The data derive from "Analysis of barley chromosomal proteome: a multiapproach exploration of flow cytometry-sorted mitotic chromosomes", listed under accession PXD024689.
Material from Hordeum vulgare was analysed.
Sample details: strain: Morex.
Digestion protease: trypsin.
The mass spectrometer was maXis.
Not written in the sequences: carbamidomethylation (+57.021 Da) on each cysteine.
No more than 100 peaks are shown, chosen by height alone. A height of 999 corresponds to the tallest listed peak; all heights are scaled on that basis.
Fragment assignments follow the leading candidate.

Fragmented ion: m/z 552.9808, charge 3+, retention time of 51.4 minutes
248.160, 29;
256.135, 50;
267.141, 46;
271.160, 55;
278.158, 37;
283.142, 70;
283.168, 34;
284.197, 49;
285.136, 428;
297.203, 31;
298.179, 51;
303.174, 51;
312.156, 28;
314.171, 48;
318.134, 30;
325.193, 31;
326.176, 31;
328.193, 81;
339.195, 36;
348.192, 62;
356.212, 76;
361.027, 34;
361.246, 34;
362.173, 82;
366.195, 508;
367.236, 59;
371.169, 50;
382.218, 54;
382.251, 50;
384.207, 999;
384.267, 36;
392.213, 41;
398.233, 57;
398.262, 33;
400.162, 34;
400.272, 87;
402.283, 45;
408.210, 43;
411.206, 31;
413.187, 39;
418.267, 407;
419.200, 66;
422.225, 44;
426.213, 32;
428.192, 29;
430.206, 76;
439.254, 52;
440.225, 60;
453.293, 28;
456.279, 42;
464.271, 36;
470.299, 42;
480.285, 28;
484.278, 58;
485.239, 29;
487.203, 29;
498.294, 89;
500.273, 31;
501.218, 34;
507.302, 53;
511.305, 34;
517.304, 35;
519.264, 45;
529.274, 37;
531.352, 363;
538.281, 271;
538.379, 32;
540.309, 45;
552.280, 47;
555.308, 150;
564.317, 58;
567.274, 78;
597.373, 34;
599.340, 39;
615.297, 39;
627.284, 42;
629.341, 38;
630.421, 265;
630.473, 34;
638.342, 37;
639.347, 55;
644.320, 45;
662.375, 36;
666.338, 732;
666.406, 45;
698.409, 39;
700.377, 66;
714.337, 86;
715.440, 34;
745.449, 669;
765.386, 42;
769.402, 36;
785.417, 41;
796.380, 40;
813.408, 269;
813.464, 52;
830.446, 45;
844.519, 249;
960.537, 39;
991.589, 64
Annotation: y2 (248.160), y3 (361.246), y4 (418.267), y5 (531.352), y6 (630.421), y7 (745.449), y8 (844.519), y9 (991.589), b2 (285.136), b3 (384.207), b5 (538.281), b6 (666.338), b7 (813.408), b3-H2O (366.195), b7-NH3 (796.380), a3 (356.212), a6 (638.342), a7 (785.417), internal PGQ (283.142), internal IGI (284.197), internal VDV (314.171), internal FVD (362.173)
Ranked matches:
#1 HFVPGQFVDVIGITK: almost certain
Modified residues: none
Calculated mass: 1655.9035 Da
Matched intensity: 61%
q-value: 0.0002
Organism: Hordeum vulgare
Residues the ladder does not order: H1-F2, P4-G5, T14-K15